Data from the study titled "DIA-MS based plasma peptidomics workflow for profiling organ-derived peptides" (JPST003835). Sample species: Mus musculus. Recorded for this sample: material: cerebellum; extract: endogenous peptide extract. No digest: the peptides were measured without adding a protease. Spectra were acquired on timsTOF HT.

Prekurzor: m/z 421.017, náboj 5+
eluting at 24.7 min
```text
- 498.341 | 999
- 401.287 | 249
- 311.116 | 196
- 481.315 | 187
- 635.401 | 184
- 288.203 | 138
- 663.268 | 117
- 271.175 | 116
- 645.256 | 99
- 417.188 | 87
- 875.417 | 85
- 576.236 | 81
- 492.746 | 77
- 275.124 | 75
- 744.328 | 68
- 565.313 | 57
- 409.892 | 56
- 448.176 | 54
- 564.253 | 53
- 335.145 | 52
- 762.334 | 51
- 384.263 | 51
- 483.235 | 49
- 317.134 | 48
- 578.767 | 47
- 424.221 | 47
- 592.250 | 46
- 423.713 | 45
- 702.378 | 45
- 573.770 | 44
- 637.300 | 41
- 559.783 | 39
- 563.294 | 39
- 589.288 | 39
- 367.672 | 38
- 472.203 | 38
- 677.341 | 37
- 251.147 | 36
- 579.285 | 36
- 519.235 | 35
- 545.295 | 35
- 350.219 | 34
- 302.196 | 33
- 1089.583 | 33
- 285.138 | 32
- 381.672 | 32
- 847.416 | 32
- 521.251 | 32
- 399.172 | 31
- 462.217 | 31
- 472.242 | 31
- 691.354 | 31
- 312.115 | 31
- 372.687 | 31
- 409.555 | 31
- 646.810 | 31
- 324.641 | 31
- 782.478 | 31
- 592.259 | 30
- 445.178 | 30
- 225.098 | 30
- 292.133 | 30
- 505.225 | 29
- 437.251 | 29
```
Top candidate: (ac)-MHHQSVLHSGYFHPLLR [99%]
Molecular formula: C96H141N29O23S
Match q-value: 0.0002
Protein match: Delta-aminolevulinic acid dehydratase (Alad, P10518)
Location: 1-17
Species: Mus musculus
Measured neutral mass: 2100.049 Da
Peak labels: y2 288.203, y3 401.287, y4 498.341, y5 635.401, y6 782.478, y9 1089.583, y9^2+ 545.295, y10^3+ 409.555, b2 311.116, b3 448.176, b4 576.236, b5 663.268, b6 762.334, b6^2+ 381.672, b7 875.417, b10^2+ 578.767, y2-17 271.175, y3-17 384.263, y4-17 481.315, b5-18 645.256, b6-18 744.328, int(HS) 225.098, int(HH) 275.124, int(VLH) 350.219, int(SVLH) 437.251